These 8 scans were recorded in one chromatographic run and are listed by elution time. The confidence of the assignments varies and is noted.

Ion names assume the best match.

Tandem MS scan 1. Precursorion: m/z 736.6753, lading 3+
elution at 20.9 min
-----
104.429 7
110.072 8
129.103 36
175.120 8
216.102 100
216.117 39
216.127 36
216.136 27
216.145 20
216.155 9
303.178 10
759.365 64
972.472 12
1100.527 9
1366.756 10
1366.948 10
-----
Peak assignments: {"immonium H": 110.072, "y1+": 175.120, "y2+": 303.178, "y6+": 759.365, "y8+": 972.472, "y9+": 1100.527}
Call: KQVDSEHM[Oxidation]HQNVPTEEQR
Confidence: highly likely, 90%
PTMs: oxidation on M8 | Protein: Transcriptional regulator ATRX (ATRX, P46100) | Observed mass: 2207.004 Da | Order taken from the database: K1-H9, N11-V12, P13-E16

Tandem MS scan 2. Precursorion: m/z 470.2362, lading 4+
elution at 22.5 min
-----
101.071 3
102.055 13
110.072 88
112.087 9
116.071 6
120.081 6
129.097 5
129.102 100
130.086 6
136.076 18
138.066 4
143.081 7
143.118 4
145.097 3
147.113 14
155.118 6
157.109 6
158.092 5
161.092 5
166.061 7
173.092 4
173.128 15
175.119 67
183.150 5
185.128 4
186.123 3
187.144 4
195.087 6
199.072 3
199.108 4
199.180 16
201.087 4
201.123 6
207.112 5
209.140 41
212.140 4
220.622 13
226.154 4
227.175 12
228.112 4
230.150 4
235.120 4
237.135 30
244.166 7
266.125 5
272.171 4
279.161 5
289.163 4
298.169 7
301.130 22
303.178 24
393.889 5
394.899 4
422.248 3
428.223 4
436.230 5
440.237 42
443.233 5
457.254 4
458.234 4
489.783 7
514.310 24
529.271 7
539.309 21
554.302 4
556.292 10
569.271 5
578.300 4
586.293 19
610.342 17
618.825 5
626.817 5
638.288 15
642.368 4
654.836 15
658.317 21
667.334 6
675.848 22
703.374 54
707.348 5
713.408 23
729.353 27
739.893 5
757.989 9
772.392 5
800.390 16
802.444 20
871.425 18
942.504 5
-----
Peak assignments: no ion series assigned
Call: unidentified
Observed mass: 1876.916 Da
Several fragments fit a peptide of similar m/z: TRAEAEAAAVHGAR, charge 3, m/z 470.58; its peaks: y1+ 175.119, y3+ 303.178, y4+ 440.237, b4+ 458.234, b5+ 529.271, y5+ 539.309, y6+ 610.342, b6+ 658.317, b7+ 729.353, b8+ 800.390, b9+ 871.425

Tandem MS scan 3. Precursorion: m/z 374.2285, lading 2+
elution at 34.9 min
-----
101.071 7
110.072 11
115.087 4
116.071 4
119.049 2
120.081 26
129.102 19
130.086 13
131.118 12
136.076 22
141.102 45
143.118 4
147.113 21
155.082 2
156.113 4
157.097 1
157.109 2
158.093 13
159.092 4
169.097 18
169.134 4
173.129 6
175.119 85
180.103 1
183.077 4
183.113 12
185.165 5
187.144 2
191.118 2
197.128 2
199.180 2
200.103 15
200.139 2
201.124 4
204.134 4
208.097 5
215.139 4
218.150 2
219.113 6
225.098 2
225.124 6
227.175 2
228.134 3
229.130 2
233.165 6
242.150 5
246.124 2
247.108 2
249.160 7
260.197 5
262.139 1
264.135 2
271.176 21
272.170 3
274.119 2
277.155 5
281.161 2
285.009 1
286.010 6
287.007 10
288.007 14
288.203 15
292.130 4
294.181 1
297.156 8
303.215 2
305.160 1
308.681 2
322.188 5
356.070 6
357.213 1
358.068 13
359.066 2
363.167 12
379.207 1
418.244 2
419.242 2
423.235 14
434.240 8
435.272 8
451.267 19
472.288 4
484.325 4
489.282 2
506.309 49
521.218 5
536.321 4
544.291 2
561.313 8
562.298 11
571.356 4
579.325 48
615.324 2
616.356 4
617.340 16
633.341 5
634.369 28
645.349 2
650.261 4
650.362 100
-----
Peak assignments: {"immonium F": 120.081, "a2+": 143.118, "y1-H2O+": 157.109, "y1-NH3+": 158.093, "y1+": 175.119, "internal-GAA": 200.103, "b3+": 242.150, "y2-NH3+": 305.160, "y2+": 322.188, "y3-NH3+": 418.244, "y3+": 435.272, "y4-NH3+": 489.282, "y4+": 506.309, "y6-NH3+": 617.340, "y6+": 634.369}
Call: LGAALFR
Confidence: highly likely, 85%
PTMs: none | Protein: PIF/Ping-Pong transposase family protein (ZEAMMB73_Zm00001d026435, K7U7B3) | Observed mass: 746.442 Da | Order taken from the database: G2-A3

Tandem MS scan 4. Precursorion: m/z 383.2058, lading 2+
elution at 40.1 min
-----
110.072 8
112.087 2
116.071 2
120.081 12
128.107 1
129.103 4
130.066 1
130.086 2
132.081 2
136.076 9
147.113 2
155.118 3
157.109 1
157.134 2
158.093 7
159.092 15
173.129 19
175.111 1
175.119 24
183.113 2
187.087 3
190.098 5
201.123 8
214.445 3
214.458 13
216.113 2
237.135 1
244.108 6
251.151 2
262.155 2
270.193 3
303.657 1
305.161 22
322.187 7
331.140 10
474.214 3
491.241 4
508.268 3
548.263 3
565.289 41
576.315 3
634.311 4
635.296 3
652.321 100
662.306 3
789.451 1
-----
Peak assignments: no ion series assigned
Call: unidentified
Observed mass: 764.397 Da

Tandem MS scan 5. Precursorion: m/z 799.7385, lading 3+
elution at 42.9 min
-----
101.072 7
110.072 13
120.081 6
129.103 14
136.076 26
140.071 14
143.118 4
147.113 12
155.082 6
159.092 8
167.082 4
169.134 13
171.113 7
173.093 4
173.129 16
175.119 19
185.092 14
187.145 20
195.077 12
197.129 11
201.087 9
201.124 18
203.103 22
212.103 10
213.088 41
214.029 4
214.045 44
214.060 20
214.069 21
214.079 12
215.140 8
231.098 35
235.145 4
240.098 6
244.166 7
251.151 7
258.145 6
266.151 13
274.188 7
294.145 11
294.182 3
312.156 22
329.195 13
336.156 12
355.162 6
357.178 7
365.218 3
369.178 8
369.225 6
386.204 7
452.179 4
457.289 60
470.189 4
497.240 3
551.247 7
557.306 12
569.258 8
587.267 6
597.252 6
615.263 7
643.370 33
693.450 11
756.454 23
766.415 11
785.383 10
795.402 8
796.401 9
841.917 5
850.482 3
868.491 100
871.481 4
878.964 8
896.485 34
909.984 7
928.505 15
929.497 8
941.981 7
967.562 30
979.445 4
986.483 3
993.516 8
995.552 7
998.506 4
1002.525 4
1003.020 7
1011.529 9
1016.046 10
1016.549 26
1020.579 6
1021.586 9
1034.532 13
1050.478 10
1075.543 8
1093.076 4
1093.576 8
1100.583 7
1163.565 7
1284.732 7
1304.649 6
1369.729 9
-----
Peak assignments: {"immonium Q": 101.072, "immonium H": 110.072, "y1-H2O+": 129.103, "y1+": 147.113, "immonium W": 159.092, "a2+": 203.103, "b2-H2O+": 213.088, "b2+": 231.098, "internal-TVG": 258.145, "b3-H2O+": 312.156, "b4-H2O+": 369.178, "internal-TVGQ": 386.204, "y4+": 457.289, "b5-H2O+": 497.240, "y5+": 643.370, "y6+": 756.454, "y13++": 785.383, "y14++": 841.917, "y7+": 871.481, "y16-CH4SO++": 909.984, "y8+": 928.505, "y16++": 941.981, "y18-CH4SO++": 1002.525, "y18-CH4SO++ isotope": 1003.020, "y18++": 1034.532, "y9+": 1075.543, "b10+": 1093.576, "y11+": 1304.649}
Call: ETVGQSLLHQTQM[Oxidation]GDIWPGRK
Confidence: almost certain, 99%
PTMs: oxidation on M13 | Protein: Synaptotagmin-like protein 4 (SYTL4, Q96C24) | Observed mass: 2396.194 Da | Order taken from the database: E1-T2, G4-Q5, S6-L7, H9-Q10, T11-Q12, P18-R20

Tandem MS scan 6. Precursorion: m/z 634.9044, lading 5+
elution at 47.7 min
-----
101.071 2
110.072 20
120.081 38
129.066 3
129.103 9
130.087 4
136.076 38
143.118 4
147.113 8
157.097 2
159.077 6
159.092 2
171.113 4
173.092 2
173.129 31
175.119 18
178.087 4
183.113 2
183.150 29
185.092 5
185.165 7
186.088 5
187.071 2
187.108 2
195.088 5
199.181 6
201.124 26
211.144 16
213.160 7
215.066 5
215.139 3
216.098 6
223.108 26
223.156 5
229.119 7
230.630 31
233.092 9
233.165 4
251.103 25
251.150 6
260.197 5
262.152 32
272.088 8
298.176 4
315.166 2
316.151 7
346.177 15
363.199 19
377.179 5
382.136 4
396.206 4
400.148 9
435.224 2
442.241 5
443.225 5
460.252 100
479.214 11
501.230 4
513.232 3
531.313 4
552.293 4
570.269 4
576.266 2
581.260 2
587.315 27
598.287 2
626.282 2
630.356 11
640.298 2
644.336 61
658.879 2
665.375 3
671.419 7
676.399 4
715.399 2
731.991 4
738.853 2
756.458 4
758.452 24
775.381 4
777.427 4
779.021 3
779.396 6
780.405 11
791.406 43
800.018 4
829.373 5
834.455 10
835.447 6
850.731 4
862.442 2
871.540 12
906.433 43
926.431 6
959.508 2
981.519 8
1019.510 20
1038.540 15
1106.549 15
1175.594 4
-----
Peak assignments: {"immonium Q": 101.071, "immonium H": 110.072, "immonium F": 120.081, "a2+": 173.129, "y1+": 175.119, "b2-H2O+": 183.113, "b2+": 201.124, "internal-SGA": 216.098, "y4++": 230.630, "y2+": 262.152, "b3+": 298.176, "y3-NH3+": 346.177, "y3+": 363.199, "y4-H2O+": 442.241, "y4-NH3+": 443.225, "y4+": 460.252, "internal-PLFGH": 552.293, "y6+": 630.356, "internal-PLFGHL": 665.375, "y14++": 738.853, "y7+": 777.427, "y8+": 834.455, "y9+": 981.519, "y10+": 1038.540, "y11+": 1175.594}
Call: ISPLFGHLDM[Oxidation]HSGAQSGPM[Oxidation]HGFGFGLPTSR
Confidence: highly likely, 90%
PTMs: oxidation on M10 and oxidation on M19 | Protein: Branched-chain alpha-ketoacid dehydrogenase kinase (BCKDK, O14874) | Observed mass: 3169.486 Da | Order taken from the database: I1-S2, L4-S16, G17-M19, G25-L26

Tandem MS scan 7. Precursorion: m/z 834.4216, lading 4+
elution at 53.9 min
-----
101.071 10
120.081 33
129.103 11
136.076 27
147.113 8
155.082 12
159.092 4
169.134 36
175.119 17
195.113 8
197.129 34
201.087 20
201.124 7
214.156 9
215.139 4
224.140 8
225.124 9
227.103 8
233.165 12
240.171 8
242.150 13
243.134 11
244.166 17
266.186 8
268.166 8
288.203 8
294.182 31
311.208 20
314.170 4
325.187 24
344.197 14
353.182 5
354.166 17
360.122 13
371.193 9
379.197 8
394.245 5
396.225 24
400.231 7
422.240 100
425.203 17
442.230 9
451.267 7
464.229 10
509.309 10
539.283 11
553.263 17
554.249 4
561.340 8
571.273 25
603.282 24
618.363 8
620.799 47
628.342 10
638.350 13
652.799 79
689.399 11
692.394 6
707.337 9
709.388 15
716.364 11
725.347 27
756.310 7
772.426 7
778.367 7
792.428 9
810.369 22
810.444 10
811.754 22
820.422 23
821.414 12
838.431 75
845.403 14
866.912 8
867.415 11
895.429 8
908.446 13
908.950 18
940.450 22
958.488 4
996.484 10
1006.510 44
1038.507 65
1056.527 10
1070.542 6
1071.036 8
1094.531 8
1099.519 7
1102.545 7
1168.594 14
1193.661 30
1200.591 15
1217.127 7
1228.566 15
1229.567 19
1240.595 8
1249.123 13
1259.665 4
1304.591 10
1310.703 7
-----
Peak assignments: {"a1+": 101.071, "immonium F": 120.081, "y1+": 175.119, "a2+": 214.156, "b2-H2O+": 224.140, "b2-NH3+": 225.124, "b2+": 242.150, "internal-PGL": 268.166, "internal-PPV": 294.182, "internal-LEA": 314.170, "internal-PVQ": 325.187, "internal-PVF": 344.197, "b3-H2O+": 353.182, "b3-NH3+": 354.166, "b3+": 371.193, "y4-CH4SO+": 400.231, "internal-PPVQ": 422.240, "b4-NH3+": 425.203, "b4+": 442.230, "y4+": 464.229, "b5-H2O+": 553.263, "b5-NH3+": 554.249, "internal-PGLPPV": 561.340, "b5+": 571.273, "internal-PPVQPV": 618.363, "y11-CH4SO++": 620.799, "y6-CH4SO+": 628.342, "y11++": 652.799, "b7-H2O+": 707.337, "b7+": 725.347, "y14-CH4SO++": 778.367, "y14++": 810.369, "b8-H2O+": 820.422, "b8+": 838.431, "y15++": 866.912, "y15++ isotope": 867.415, "y16-CH4SO++": 908.446, "y16-CH4SO++ isotope": 908.950, "y16++": 940.450, "y18-CH4SO++": 1006.510, "y18++": 1038.507, "y19-CH4SO++": 1070.542, "y19-CH4SO++ isotope": 1071.036, "y19++": 1102.545, "y21-CH4SO++": 1168.594, "y21++": 1200.591, "y22-CH4SO++": 1217.127, "y11-CH4SO+": 1240.595, "y22++": 1249.123, "b12+": 1259.665, "y11+": 1304.591}
Call: QLEAEPGLPPVQPVFITVDPERDDVEAM[Oxidation]AR
Confidence: almost certain, 99%
PTMs: oxidation on M28 | Protein: Protein SCO2 homolog, mitochondrial (SCO2, O43819) | Observed mass: 3333.657 Da | Order taken from the database: Q1-L2, P6-G7, P10-V11, P13-V14, T17-D19, P20-E26, A27-A29
Probably mixed in: IREYFGEFGEIEAIELPM[Oxidation]DPK, charge 3, m/z 833.74; its peaks: y1+ 147.113, y2+ 244.166, y5+ 603.282, y6+ 716.364, y7+ 845.403, b7+ 895.429, y8+ 958.488, b9+ 1099.519, b10+ 1228.566

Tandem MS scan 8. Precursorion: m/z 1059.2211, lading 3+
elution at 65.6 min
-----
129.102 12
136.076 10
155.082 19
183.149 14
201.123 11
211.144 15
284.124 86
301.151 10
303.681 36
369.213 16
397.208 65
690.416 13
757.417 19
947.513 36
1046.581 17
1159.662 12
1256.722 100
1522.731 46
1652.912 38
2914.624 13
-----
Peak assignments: no ion series assigned
Call: not identified
Observed mass: 3174.641 Da

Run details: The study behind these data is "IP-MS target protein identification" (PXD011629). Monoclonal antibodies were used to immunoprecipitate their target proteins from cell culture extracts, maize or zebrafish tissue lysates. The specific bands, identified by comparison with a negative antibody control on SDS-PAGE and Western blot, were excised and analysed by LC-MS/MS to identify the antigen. Experimental condition: material: SDS-PAGE gel band of immunoprecipitate; treatment: immunoprecipitation with monoclonal antibody; extract: antibody pull-down, in-gel digest. Enzyme: trypsin. MS/MS fragmentation: HCD.